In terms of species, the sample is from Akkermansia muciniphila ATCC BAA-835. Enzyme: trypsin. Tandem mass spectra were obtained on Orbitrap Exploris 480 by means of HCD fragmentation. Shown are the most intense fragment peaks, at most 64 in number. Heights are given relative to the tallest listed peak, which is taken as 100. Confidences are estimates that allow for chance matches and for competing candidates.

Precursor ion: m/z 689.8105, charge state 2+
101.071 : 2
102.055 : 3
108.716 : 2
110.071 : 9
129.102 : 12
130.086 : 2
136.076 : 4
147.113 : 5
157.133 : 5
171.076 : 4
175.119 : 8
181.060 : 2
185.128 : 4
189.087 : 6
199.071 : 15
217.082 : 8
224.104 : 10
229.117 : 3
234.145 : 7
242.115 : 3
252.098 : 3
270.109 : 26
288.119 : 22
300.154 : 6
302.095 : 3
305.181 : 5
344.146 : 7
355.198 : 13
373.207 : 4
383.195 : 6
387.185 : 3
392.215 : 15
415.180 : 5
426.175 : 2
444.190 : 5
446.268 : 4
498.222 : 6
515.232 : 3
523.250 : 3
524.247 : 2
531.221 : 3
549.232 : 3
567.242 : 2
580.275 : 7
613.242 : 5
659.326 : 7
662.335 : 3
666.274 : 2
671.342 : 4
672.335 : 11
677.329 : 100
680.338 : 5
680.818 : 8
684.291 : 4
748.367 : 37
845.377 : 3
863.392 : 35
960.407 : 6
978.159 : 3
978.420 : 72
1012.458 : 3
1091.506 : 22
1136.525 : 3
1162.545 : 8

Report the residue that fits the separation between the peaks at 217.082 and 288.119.
Between the peaks lies a gap of 71.037, matching alanine (A), for which the residue mass is 71.037.

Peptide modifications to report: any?
No modification to report.

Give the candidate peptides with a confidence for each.
ESALDDAPGMSASK, probability 99%

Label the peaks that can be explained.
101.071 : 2 [?]
102.055 : 3 [a(1)]
108.716 : 2 [?]
110.071 : 9 [?]
129.102 : 12 [y(1)-H2O]
130.086 : 2 [y(1)-NH3]
136.076 : 4 [?]
147.113 : 5 [y(1)]
157.133 : 5 [internal-AL-CO]
171.076 : 4 [?]
175.119 : 8 [?]
181.060 : 2 [?]
185.128 : 4 [internal-AL]
189.087 : 6 [a(2)]
199.071 : 15 [b(2)-H2O]
217.082 : 8 [b(2)]
224.104 : 10 [?]
229.117 : 3 [internal-LD]
234.145 : 7 [y(2)]
242.115 : 3 [?]
252.098 : 3 [?]
270.109 : 26 [b(3)-H2O]
288.119 : 22 [b(3)]
300.154 : 6 [internal-ALD]
302.095 : 3 [?]
305.181 : 5 [y(3)]
344.146 : 7 [internal-LDD]
355.198 : 13 [?]
373.207 : 4 [?]
383.195 : 6 [b(4)-H2O]
387.185 : 3 [internal-SALD]
392.215 : 15 [y(4)]
415.180 : 5 [internal-ALDD]
426.175 : 2 [?]
444.190 : 5 [internal-PGMSA]
446.268 : 4 [?]
498.222 : 6 [b(5)-H2O]
515.232 : 3 [?]
523.250 : 3 [y(5)]
524.247 : 2 [?]
531.221 : 3 [internal-PGMSAS]
549.232 : 3 [?]
567.242 : 2 [?]
580.275 : 7 [y(6)]
613.242 : 5 [b(6)-H2O]
659.326 : 7 [y(7)-H2O]
662.335 : 3 [?]
666.274 : 2 [?]
671.342 : 4 [?]
672.335 : 11 [?]
677.329 : 100 [y(7)]
680.338 : 5 [?]
680.818 : 8 [?]
684.291 : 4 [b(7)-H2O]
748.367 : 37 [y(8)]
845.377 : 3 [y(9)-H2O]
863.392 : 35 [y(9)]
960.407 : 6 [y(10)-H2O]
978.159 : 3 [?]
978.420 : 72 [y(10)]
1012.458 : 3 [?]
1091.506 : 22 [y(11)]
1136.525 : 3 [?]
1162.545 : 8 [y(12)]

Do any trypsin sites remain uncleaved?
No.